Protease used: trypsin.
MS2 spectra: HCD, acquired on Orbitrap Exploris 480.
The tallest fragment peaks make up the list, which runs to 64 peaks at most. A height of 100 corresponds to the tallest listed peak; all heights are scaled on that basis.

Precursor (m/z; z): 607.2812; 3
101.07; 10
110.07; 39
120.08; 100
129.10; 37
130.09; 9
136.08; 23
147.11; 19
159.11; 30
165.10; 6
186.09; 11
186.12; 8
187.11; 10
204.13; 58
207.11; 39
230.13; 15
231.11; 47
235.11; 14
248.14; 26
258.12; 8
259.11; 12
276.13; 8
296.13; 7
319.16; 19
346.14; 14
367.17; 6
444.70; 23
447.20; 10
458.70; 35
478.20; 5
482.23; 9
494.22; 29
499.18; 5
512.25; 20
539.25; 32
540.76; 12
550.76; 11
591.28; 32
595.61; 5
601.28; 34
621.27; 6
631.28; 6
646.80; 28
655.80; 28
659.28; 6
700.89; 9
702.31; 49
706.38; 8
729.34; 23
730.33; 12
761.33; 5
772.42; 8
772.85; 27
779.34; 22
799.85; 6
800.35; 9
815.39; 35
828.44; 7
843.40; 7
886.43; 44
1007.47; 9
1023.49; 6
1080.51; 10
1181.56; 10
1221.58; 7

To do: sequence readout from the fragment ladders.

The precursor ion (m/z 607.2812, charge 3+) has a neutral mass of 1818.822 Da.

y ladder from the C-terminus, baseline water + proton = 19.018:
y1 147.11: +128.09 = K
y2 204.13: +57.02 = G
y3 319.16: +115.03 = D
y4 482.23: +163.07 = Y
y5 539.25: +57.02 = G
y6 702.31: +163.06 = Y
y7 815.39: +113.08 = L/I
y8 886.43: +71.04 = A
y9 1023.49: +137.06 = H
y10 1080.51: +57.02 = G
y11 1181.56: +101.05 = T
From the last y ion to the whole peptide (MH+): 638.27 = a stretch of undetermined residues

The steps fix {638.27}TGHALYGYDGK, where a mass stands for residues that they leave open. Read L as L or I.

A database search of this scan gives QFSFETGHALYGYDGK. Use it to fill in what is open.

638.27: QFSFE, 638.270 by calculation
Total: 1818.821 Da calculated, 1818.822 Da from the precursor.

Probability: 99%
Marked peaks: y1 147.11, y2 204.13, y3 319.16, y4 482.23, y5 539.25, y6 702.31, y7 815.39, y8 886.43, y9 1023.49, y9^2 512.25, y10 1080.51, y10^2 540.76, y11 1181.56, y11^2 591.28, y12^2 655.80, y13^2 729.34, y14^2 772.85, b2 276.13, y1-H2O 129.10, y1-NH3 130.09, y2-H2O 186.12, y2-NH3 187.11, y12-H2O^2 646.80, b2-H2O 258.12, b2-NH3 259.11, b3-NH3 346.14, b5-H2O 621.27, b7-H2O 779.34, b8-H2O^2 458.70, b9-H2O^2 494.22, b10-H2O^2 550.76, b14-H2O^2 799.85, b14-NH3^2 800.35, a1 101.07, a2 248.14, p-H2O^3 601.28, internal FS-CO 207.11, internal FS 235.11, internal TGH 296.13, internal TGHA 367.17, internal YGYD 499.18, imm H 110.07, imm F 120.08, imm Y 136.08